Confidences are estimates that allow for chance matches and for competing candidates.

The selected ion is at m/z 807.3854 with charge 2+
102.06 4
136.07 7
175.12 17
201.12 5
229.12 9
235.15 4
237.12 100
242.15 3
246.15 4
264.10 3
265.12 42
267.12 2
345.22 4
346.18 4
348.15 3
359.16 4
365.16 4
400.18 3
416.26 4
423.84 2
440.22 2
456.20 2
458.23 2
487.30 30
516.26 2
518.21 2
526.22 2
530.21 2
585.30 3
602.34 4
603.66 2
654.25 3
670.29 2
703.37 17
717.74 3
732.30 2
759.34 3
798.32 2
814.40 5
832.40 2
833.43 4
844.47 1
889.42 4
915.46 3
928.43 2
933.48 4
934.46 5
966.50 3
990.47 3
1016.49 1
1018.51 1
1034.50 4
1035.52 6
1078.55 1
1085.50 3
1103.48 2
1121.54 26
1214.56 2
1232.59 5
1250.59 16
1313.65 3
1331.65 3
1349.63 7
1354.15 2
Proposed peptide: TYVESTTETDAAVAR
Confidence: almost certain, 99%
Alternative assignments: none in contention
Mods: none | Formula: C67H108N18O28 | Mass error: -1.1 ppm | Explained intensity: 73% | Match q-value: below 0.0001 | Precursor neutral mass: 1612.756 Da
Peaks accounted for: 136.07: imm Y; 175.12: y(1); 237.12: a(2); 242.15: internal-AAV; 246.15: y(2); 265.12: b(2); 345.22: y(3); 346.18: b(3)-18; 359.16: internal-TDAA; 416.26: y(4); 458.23: y(9)-18^2; 487.30: y(5); 585.30: y(6)-17; 602.34: y(6); 703.37: y(7); 814.40: y(8)-18; 915.46: y(9)-18; 1016.49: y(10)-18; 1034.50: y(10); 1121.54: y(11); 1232.59: y(12)-18; 1250.59: y(12); 1331.65: y(13)-18; 1349.63: y(13)

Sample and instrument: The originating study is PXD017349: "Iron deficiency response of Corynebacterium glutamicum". This sample is of Corynebacterium glutamicum ATCC 13032 origin. Recorded for this sample: strain: ATCC 13032; genotype: wild type; material: cells; medium: glucose minimal medium; time: late exponential phase; treatment: regular iron; dose: 36 µM iron. The protease here was trypsin. Acquisition was done on TripleTOF 6600.